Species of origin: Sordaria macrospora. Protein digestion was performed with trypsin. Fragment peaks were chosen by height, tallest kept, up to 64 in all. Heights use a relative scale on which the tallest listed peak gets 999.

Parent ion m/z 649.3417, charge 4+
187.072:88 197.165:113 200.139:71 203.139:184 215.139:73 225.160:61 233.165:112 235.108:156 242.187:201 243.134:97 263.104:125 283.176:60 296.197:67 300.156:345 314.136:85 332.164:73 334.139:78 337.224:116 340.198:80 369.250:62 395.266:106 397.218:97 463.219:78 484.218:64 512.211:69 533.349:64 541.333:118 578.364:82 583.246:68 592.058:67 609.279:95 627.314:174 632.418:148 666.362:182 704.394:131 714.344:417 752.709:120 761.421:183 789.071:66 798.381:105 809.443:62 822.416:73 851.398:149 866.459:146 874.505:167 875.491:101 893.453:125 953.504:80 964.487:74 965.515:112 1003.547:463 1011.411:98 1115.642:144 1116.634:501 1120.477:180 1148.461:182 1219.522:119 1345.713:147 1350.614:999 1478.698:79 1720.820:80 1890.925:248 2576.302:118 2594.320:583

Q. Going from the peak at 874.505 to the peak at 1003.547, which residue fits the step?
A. The interval measures 129.042 and matches glutamate (E), residue mass 129.043.

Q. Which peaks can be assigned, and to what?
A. int. GE at 187.072, y2 at 203.139, int. EL-CO at 215.139, b2-NH3 at 225.160, b2 at 242.187, int. EL at 243.134, int. LGE at 300.156, int. PSE at 314.136, y3 at 340.198, y4 at 397.218, int. GELY at 463.219, b5 at 541.333, y6 at 627.314, b6 at 704.394, y7 at 714.344, b7 at 761.421, y8 at 851.398, b8 at 874.505, b9 at 1003.547, b10 at 1116.634, y12 at 1350.614, y13 at 1478.698, y15 at 1720.820, y17 at 1890.925, p at 2594.320

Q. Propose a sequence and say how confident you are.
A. KLGELYGLELKPSEWHSTEGHAL
Estimated probability: 90%

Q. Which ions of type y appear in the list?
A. y2, y3, y4, y6, y7, y8, y12, y13, y15 and y17.

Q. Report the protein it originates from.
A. Uncharacterized protein (SMACR_01839, A0A8S9A0M4), residues 117 to 139.

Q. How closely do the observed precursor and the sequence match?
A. Computed m/z 649.3367, giving +7.7 ppm error.